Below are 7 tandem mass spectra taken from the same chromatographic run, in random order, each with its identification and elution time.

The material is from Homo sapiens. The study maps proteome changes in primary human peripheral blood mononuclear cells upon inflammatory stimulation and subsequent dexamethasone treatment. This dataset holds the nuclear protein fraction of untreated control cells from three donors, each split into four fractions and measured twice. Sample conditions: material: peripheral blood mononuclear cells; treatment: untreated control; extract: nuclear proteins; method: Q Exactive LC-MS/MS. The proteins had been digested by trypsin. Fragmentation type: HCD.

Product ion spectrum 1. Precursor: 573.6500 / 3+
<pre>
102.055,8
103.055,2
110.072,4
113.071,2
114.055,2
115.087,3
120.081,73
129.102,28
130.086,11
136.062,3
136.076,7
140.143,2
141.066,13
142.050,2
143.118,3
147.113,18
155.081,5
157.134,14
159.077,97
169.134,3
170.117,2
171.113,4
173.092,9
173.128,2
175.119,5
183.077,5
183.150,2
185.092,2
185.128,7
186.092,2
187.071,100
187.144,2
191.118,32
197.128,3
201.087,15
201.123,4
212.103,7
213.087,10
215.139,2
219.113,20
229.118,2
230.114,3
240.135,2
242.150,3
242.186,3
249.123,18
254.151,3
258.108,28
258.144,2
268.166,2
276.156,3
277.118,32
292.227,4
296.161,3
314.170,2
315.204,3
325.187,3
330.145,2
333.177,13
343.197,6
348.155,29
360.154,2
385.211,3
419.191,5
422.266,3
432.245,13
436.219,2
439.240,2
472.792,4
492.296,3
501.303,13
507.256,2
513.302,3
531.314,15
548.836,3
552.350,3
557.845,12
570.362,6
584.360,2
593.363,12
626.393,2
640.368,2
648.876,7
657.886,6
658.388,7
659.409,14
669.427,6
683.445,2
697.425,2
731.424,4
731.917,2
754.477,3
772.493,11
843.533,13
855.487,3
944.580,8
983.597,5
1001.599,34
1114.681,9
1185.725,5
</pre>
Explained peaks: 147.113 (y1) | 276.156 (y2) | 333.177 (y3) | 432.245 (y4) | 531.314 (y5) | 659.409 (y6) | 772.493 (y7) | 843.533 (y8) | 422.266 (y8^2) | 944.580 (y9) | 472.792 (y9^2) | 1001.599 (y10) | 501.303 (y10^2) | 1114.681 (y11) | 557.845 (y11^2) | 1185.725 (y12) | 593.363 (y12^2) | 657.886 (y13^2) | 731.424 (y14^2) | 187.071 (b2) | 258.108 (b3) | 129.102 (y1-H2O) | 130.086 (y1-NH3) | 258.144 (y2-H2O) | 513.302 (y5-H2O) | 754.477 (y7-H2O) | 983.597 (y10-H2O) | 492.296 (y10-H2O^2) | 548.836 (y11-H2O^2) | 584.360 (y12-H2O^2) | 648.876 (y13-H2O^2) | 159.077 (a2) | 230.114 (a3) | 143.118 (LG-CO internal) | 155.081 (TA-H2O internal) | 157.134 (AL-CO internal) | 171.113 (LG internal) | 173.092 (TA internal) | 183.077 (EA-H2O internal) | 185.128 (AL internal) | 191.118 (AF-CO internal) | 201.087 (EA internal) | 219.113 (AF internal) | 242.150 (ALG internal) | 242.186 (LK internal) | 249.123 (FE-CO internal) | 277.118 (FE internal) | 296.161 (EAL-H2O internal) | 314.170 (EAL internal) | 330.145 (AFE-H2O internal) | 343.197 (ALGT internal) | 348.155 (AFE internal) | 385.211 (VVGE internal) | 419.191 (AAFE internal) | 102.055 (imm(E)) | 120.081 (imm(F)) | 658.388 (y13^2+i)
Proposed sequence: DAAFEALGTALKVVGEK [near certain]
Recorded at 188.6 min

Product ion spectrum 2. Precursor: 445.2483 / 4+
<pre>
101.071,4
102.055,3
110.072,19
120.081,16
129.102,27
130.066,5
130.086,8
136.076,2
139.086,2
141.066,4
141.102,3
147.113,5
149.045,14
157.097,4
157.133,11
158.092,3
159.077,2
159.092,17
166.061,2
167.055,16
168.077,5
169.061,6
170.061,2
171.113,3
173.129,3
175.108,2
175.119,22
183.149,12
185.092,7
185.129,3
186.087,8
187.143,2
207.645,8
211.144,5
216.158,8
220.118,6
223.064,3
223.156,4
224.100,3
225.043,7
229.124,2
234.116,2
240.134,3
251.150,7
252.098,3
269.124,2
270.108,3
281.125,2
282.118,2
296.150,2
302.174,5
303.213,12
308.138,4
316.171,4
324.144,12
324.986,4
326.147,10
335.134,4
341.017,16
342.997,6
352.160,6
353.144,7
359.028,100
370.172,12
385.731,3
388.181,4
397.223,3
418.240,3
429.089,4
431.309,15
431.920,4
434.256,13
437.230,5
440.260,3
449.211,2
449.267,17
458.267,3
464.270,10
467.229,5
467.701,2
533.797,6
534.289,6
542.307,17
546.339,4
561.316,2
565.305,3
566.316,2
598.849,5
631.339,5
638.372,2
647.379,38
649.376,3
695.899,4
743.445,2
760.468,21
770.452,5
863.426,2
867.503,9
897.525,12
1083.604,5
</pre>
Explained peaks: 175.119 (y1) | 303.213 (y2) | 431.309 (y3) | 216.158 (y3^2) | 546.339 (y4) | 647.379 (y5) | 760.468 (y6) | 897.525 (y7) | 449.267 (y7^2) | 1083.604 (y8) | 542.307 (y8^2) | 598.849 (y9^2) | 431.920 (y10^3) | 695.899 (y11^2) | 464.270 (y11^3) | 186.087 (b2) | 388.181 (b4) | 207.645 (y3-NH3^2) | 743.445 (y6-NH3) | 440.260 (y7-H2O^2) | 533.797 (y8-NH3^2) | 638.372 (y10-H2O^2) | 168.077 (b2-H2O) | 169.061 (b2-NH3) | 269.124 (b3-H2O) | 270.108 (b3-NH3) | 370.172 (b4-H2O) | 467.229 (b5-H2O) | 101.071 (a1) | 158.092 (a2) | 397.223 (PIW internal) | 437.230 (IWH internal) | 631.339 (PPIWH internal) | 110.072 (imm(H)) | 159.092 (imm(W))
Proposed sequence: QGTTPPIWHLTDKKR [near certain]
Recorded at 18.5 min

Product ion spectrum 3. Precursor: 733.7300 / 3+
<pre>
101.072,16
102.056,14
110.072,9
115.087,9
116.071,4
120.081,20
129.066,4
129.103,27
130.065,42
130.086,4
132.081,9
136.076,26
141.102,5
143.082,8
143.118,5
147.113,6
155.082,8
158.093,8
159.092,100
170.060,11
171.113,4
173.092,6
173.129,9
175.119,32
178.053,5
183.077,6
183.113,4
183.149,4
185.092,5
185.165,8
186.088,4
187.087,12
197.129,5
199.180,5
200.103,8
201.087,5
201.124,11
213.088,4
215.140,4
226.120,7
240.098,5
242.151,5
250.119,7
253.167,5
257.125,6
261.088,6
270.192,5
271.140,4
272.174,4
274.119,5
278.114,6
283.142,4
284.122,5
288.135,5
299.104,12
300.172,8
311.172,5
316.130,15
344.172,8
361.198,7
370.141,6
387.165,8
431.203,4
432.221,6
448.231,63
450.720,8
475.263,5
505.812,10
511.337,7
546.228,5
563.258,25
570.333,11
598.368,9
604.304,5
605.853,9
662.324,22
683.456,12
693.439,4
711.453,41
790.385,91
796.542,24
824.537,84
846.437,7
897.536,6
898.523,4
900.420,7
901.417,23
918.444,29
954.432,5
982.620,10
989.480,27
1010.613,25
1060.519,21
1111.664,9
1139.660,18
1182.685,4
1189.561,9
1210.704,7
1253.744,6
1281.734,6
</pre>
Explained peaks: 175.119 (y1) | 361.198 (y2) | 448.231 (y3) | 563.258 (y4) | 662.324 (y5) | 790.385 (y7) | 918.444 (y8) | 989.480 (y9) | 1060.519 (y10) | 1189.561 (y11) | 270.192 (b2) | 511.337 (b4) | 598.368 (b5) | 711.453 (b6) | 824.537 (b7) | 1010.613 (b8) | 505.812 (b8^2) | 1139.660 (b9) | 570.333 (b9^2) | 1210.704 (b10) | 605.853 (b10^2) | 1281.734 (b11) | 158.093 (y1-NH3) | 344.172 (y2-NH3) | 431.203 (y3-NH3) | 546.228 (y4-NH3) | 901.417 (y8-NH3) | 450.720 (y8-H2O^2) | 253.167 (b2-NH3) | 693.439 (b6-H2O) | 683.456 (a6) | 796.542 (a7) | 982.620 (a8) | 1111.664 (a9) | 1253.744 (a11) | 115.087 (AA-CO internal) | 129.066 (GA internal) | 143.082 (AA internal) | 143.118 (AV-CO internal) | 171.113 (AV internal) | 173.092 (EA-CO internal) | 173.129 (LS-CO internal) | 183.077 (EA-H2O internal) | 183.113 (LS-H2O internal) | 186.088 (QG internal) | 200.103 (AQ internal) | 201.087 (EA internal) | 201.124 (LS internal) | 242.151 (QL internal) | 257.125 (AQG internal) | 271.140 (AAQ internal) | 272.174 (LW-CO internal) | 274.119 (SW internal) | 288.135 (WE-CO internal) | 300.172 (LW internal) | 316.130 (WE internal) | 387.165 (WEA internal) | 101.072 (imm(Q)) | 102.056 (imm(E)) | 159.092 (imm(W))
Proposed sequence: LRQLSLLWEAAQGAVDSWR [near certain]
Recorded at 220.2 min

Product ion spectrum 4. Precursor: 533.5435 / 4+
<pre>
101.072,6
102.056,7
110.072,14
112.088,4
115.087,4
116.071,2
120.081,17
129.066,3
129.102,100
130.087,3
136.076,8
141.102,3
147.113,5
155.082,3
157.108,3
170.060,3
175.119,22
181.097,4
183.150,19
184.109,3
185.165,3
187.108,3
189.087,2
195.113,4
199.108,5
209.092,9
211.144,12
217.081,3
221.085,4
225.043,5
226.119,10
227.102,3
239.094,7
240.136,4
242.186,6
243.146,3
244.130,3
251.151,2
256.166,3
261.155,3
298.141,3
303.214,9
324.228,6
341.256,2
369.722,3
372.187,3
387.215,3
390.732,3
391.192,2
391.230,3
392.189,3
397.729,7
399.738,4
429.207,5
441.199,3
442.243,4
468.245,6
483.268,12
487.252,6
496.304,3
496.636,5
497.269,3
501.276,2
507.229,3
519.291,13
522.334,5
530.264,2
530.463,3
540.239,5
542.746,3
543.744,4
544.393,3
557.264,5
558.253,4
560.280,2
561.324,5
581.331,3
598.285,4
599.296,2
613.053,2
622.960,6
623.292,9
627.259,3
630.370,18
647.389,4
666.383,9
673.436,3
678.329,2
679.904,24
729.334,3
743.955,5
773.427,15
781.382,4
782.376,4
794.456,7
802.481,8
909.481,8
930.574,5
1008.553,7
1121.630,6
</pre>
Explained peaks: 147.113 (y1) | 303.214 (y2) | 519.291 (y4) | 647.389 (y5) | 794.456 (y6) | 397.729 (y6^2) | 909.481 (y7) | 1008.553 (y8) | 1121.630 (y9) | 561.324 (y9^2) | 666.383 (y11^2) | 243.146 (b2) | 372.187 (b3) | 429.207 (b4) | 129.102 (y1-H2O) | 130.087 (y1-NH3) | 501.276 (y4-H2O) | 226.119 (b2-NH3) | 782.376 (b7-H2O) | 392.189 (b7-NH3^2) | 102.056 (imm(E)) | 112.088 (imm(R-NH3)) | 120.081 (imm(F))
Proposed sequence: NKEGNKEPILVDFKTDRK [near certain]
Recorded at 8.9 min

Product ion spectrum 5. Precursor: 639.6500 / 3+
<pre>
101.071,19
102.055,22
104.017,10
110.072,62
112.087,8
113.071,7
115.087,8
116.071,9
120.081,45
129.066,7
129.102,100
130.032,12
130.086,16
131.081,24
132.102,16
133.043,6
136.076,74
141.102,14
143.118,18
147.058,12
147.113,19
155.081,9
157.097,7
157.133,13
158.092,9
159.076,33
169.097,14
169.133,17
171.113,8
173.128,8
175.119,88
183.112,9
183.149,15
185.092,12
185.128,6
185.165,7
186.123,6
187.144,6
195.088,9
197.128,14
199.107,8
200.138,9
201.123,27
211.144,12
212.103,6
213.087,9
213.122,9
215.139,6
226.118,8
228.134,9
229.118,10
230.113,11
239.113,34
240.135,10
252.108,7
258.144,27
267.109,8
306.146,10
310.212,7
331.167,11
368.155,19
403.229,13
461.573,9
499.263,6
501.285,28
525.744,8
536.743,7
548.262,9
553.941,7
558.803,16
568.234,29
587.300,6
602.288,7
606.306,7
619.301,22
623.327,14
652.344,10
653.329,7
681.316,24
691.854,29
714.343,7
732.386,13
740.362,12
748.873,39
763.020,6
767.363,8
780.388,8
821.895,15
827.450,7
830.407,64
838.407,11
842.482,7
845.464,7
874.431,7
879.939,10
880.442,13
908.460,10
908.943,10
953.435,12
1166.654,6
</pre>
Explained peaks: 175.119 (y1) | 403.229 (y3) | 619.301 (y5) | 732.386 (y6) | 845.464 (y7) | 501.285 (y8^2) | 558.803 (y9^2) | 623.327 (y10^2) | 691.854 (y11^2) | 748.873 (y12^2) | 830.407 (y13^2) | 553.941 (y13^3) | 879.939 (y14^2) | 908.460 (y15^2) | 159.076 (b2) | 258.144 (b3) | 536.743 (b9^2) | 158.092 (y1-NH3) | 740.362 (y12-NH3^2) | 821.895 (y13-NH3^2) | 240.135 (b3-H2O) | 131.081 (a2) | 129.102 (GV-CO internal) | 157.097 (GV internal) | 173.128 (IS-CO internal) | 183.112 (IS-H2O internal) | 201.123 (IS internal) | 229.118 (LD internal) | 239.113 (HE-CO internal) | 252.108 (NH internal) | 267.109 (HE internal) | 102.055 (imm(E)) | 110.072 (imm(H)) | 112.087 (imm(R-NH3)) | 136.076 (imm(Y)) | 880.442 (y14^2+i)
Proposed sequence: TGVYNHEDRIISELDR [very likely]
Recorded at 58.6 min

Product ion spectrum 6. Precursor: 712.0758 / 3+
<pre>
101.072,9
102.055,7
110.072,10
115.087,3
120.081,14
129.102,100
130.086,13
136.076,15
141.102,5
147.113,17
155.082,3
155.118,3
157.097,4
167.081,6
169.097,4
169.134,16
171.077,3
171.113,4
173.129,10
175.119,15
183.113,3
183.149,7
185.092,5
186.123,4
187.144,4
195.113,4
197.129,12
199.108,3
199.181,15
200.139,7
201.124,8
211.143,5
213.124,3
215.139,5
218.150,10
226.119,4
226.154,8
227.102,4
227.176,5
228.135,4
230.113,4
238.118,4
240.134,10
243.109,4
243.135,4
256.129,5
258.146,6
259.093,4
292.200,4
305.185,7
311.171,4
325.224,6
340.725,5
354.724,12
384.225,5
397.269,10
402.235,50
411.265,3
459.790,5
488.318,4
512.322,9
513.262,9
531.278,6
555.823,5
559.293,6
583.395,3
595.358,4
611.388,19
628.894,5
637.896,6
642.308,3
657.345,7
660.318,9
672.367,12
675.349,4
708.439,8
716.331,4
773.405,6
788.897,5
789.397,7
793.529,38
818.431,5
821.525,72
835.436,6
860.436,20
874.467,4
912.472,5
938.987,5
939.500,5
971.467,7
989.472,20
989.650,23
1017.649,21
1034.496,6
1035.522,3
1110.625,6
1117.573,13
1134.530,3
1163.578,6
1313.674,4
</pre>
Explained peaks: 147.113 (y1) | 218.150 (y2) | 305.185 (y3) | 402.235 (y4) | 531.278 (y5) | 660.318 (y6) | 773.405 (y7) | 860.436 (y8) | 989.472 (y9) | 1117.573 (y10) | 559.293 (y10^2) | 657.345 (y12^2) | 227.176 (b2) | 512.322 (b4) | 611.388 (b5) | 708.439 (b6) | 354.724 (b6^2) | 821.525 (b7) | 411.265 (b7^2) | 459.790 (b8^2) | 1017.649 (b9) | 637.896 (b11^2) | 129.102 (y1-H2O) | 130.086 (y1-NH3) | 200.139 (y2-H2O) | 201.124 (y2-NH3) | 384.225 (y4-H2O) | 513.262 (y5-H2O) | 642.308 (y6-H2O) | 971.467 (y9-H2O) | 628.894 (b11-H2O^2) | 199.181 (a2) | 583.395 (a5) | 793.529 (a7) | 989.650 (a9) | 157.097 (PS-CO internal) | 167.081 (PS-H2O internal) | 169.134 (VP-CO internal) | 183.149 (PI-CO internal) | 185.092 (PS internal) | 197.129 (VP internal) | 199.108 (EP-CO internal) | 211.143 (PI internal) | 215.139 (LE-CO internal) | 227.102 (EP internal) | 238.118 (PSA-H2O internal) | 240.134 (KE-H2O internal) | 243.135 (LE internal) | 256.129 (PSA internal) | 258.146 (KE internal) | 259.093 (EE internal) | 325.224 (PVK internal) | 102.055 (imm(E))
Proposed sequence: LLERVPIPVKESIEEPSAK [near certain]
Recorded at 86.0 min

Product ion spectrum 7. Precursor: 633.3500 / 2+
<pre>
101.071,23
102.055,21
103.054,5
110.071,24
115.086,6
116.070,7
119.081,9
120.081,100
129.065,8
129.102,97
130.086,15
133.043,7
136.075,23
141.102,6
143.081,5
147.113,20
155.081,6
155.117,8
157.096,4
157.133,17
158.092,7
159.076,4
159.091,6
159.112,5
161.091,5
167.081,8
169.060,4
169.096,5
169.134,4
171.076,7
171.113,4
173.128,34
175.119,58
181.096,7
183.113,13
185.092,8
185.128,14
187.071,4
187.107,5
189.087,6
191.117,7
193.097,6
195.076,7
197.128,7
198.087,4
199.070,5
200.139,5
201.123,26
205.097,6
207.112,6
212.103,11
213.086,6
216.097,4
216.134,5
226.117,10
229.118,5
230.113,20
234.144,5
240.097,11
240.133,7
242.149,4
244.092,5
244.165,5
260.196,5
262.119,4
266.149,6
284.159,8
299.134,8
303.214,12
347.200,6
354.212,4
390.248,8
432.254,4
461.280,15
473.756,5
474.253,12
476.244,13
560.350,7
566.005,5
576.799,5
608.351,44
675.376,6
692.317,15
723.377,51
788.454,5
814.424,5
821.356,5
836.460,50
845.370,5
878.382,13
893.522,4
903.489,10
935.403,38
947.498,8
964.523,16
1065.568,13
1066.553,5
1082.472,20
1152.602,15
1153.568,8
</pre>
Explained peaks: 175.119 (y1) | 303.214 (y2) | 390.248 (y3) | 461.280 (y4) | 608.351 (y5) | 723.377 (y6) | 836.460 (y7) | 964.523 (y8) | 1065.568 (y9) | 1152.602 (y10) | 576.799 (y10^2) | 201.123 (b2) | 158.092 (y1-NH3) | 947.498 (y8-NH3) | 473.756 (y8-H2O^2) | 474.253 (y8-NH3^2) | 183.113 (b2-H2O) | 284.159 (b3-H2O) | 173.128 (a2) | 101.071 (imm(Q)) | 120.081 (imm(F))
Proposed sequence: ISTQLDFASKR [very likely]
Recorded at 30.6 min